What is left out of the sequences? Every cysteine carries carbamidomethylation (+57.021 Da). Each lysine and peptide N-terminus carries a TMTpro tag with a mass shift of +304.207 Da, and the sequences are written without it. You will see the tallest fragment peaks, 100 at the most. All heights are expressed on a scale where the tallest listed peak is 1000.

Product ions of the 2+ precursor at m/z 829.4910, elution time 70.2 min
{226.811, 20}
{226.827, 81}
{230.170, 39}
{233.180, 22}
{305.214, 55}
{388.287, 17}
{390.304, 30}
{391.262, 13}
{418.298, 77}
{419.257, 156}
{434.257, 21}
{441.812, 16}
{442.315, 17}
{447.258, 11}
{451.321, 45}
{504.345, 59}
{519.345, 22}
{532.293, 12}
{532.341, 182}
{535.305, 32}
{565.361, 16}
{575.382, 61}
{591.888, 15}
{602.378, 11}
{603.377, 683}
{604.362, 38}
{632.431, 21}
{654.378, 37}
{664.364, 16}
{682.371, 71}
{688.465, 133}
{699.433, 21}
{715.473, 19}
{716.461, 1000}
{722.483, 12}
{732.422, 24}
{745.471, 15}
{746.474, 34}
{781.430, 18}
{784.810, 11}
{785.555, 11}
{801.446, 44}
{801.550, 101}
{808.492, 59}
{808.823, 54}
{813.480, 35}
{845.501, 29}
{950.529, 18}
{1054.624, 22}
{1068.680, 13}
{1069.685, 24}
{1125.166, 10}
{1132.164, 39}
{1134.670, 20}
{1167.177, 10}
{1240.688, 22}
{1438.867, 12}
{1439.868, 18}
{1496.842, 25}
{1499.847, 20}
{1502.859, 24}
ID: IADGAITFNK (prob. 90%)
Chemical formula: C63[13C]14H126N14[15N]4O21
Calculated monoisotopic mass: 1656.9696 Da
Precursor error: -1.3 ppm
Explained intensity: 10%
Backbone bonds with an ion: 6 of 9
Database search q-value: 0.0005
Source protein: Cell wall surface anchor family protein (Bd2872, Q6MJA9)
Residues: 322-331
Order not fixed by the main ion series: A2-D3, G4-A5, T7-F8
Assigned peaks: b1 at 418.30, cleaved tag at 305.21, y1 at 451.32, b3 at 604.36, y4 at 813.48, a1 at 390.30, b6 at 845.50, b5 at 732.42, y9 at 1240.69, y7 at 1054.62, y2 at 565.36
Probable co-eluting peptide: ITLNM[+15.9949]GVGEAIADKK, 3+, precursor 830.16. Ions: b2 at 519.35, b3 at 632.43, b4 at 746.47, b6 at 950.53, y4 at 1069.69, y8 at 1439.87

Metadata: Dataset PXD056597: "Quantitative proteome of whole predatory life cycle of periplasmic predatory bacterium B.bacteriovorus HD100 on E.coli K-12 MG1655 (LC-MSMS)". Source organism: Bdellovibrio bacteriovorus HD100. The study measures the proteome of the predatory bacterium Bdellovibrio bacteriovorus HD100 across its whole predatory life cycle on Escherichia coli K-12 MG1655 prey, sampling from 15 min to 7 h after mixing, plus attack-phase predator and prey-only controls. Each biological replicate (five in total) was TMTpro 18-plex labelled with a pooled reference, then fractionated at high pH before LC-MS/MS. The sample: strain: HD100 and K-12 MG1655; material: cell pellet; genotype: wild type; medium: Ca/HEPES buffer. The protein sample was treated with trypsin for digestion. The mass spectrometer was Orbitrap Fusion Lumos.